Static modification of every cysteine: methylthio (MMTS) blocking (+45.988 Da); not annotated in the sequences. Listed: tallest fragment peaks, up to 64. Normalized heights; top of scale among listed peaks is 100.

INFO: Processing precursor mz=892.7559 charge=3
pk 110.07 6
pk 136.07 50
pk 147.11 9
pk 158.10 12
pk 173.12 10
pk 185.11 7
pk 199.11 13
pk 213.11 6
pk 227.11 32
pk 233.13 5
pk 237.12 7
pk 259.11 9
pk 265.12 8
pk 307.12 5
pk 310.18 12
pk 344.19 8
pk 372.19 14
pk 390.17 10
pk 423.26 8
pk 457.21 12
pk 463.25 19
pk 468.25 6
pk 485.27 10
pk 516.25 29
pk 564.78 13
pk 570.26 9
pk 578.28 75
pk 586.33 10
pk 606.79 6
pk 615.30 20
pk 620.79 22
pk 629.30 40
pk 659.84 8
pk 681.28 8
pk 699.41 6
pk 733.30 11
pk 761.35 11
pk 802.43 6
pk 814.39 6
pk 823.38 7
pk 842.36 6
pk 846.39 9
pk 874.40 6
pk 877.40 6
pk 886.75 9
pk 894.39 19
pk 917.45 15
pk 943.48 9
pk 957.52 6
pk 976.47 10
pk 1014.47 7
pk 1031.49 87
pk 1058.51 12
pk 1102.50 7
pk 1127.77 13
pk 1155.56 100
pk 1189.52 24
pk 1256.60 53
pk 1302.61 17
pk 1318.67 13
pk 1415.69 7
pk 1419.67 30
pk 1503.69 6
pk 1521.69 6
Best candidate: [+26.0157]-WIHPEIDNPEYTPDDELYLYK
Conf.: toss-up
Measured neutral mass: 2675.246 Da
Marked peaks: imm(H) 110.07, imm(Y) 136.07, y1 147.11, a1 185.11, PE internal 227.11, YT-CO internal 237.12, YT internal 265.12, y2 310.18, PEY internal 390.17, y3 423.26, b3 463.25, b8++ 516.25, b9++ 564.78, y9++ 578.28, y4 586.33, b10-NH3++ 620.79, b10++ 629.30, y5 699.41, PDDELY internal 733.30, b12++ 761.35, b6 802.43, y13-H2O++ 814.39, y13++ 823.38, parent-H2O+++ 886.75, b7 917.45, y7 943.48, b8-NH3 1014.47, b8 1031.49, y8 1058.51, y9 1155.56, y10 1256.60, y11 1419.67, b12-H2O 1503.69, b12 1521.69

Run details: The specimen is from Heligmosomoides polygyrus bakeri. Experimental condition: material: excretory-secretory products; time: L4 stage (6 days post infection). Enzymatic digestion was performed using trypsin. The peptides were measured on LTQ Orbitrap Elite.